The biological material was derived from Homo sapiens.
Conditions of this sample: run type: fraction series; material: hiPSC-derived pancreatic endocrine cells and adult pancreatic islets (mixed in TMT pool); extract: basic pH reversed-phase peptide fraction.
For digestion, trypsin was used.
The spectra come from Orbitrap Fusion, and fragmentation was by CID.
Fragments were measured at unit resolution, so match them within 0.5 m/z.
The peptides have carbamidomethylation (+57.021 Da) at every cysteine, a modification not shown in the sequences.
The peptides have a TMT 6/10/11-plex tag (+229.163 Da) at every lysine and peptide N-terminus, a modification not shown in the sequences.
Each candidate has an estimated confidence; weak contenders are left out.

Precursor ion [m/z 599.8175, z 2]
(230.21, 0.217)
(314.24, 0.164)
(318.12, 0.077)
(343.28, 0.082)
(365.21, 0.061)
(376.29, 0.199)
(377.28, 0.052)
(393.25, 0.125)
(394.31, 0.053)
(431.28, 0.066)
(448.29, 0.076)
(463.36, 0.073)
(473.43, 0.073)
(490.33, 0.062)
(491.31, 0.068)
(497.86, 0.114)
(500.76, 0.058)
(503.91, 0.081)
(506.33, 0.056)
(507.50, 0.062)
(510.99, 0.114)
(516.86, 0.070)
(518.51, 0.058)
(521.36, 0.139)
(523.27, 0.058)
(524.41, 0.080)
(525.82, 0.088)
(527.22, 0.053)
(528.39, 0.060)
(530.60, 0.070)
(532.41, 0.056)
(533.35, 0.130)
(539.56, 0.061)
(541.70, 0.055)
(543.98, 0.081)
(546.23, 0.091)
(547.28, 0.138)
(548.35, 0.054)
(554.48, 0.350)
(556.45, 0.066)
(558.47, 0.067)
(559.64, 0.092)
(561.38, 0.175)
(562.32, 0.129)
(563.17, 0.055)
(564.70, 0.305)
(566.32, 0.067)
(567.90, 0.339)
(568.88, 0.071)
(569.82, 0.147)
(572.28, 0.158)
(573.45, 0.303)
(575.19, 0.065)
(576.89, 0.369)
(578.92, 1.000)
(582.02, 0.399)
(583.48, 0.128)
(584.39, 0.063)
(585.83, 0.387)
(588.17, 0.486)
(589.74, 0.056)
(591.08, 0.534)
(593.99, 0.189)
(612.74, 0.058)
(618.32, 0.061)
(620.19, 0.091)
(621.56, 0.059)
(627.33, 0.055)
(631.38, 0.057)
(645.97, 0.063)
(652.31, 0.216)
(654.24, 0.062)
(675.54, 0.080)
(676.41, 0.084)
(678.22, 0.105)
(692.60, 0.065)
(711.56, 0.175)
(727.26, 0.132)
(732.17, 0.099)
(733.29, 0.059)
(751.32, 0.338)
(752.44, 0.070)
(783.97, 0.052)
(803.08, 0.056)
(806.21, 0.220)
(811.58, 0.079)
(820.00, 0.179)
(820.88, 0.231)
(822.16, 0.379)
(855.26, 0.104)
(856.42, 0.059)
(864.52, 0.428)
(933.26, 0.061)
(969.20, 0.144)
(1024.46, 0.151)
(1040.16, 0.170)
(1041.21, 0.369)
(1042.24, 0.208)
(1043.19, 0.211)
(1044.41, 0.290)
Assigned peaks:
448.29 → y3 +ICR
547.28 → y4 +V
678.22 → y5 +M
806.21 → y6 +Q
393.25 → b1 +Y
521.36 → b2 +Q
652.31 → b3 +M
751.32 → b4 +V
864.52 → b5 +I
1024.46 → b6 +C
318.12 → y2-17
365.21 → a1
591.08 → p-18^2
548.35 → y4 13C
752.44 → b4 13C
Candidate sequences:
  YQMVICR 90%
Molecular formula: C49[13C]4H88N13[15N]O13S2; Calculated mass: 1197.6201 Da; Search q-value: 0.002; Residues whose order the peaks leave open: none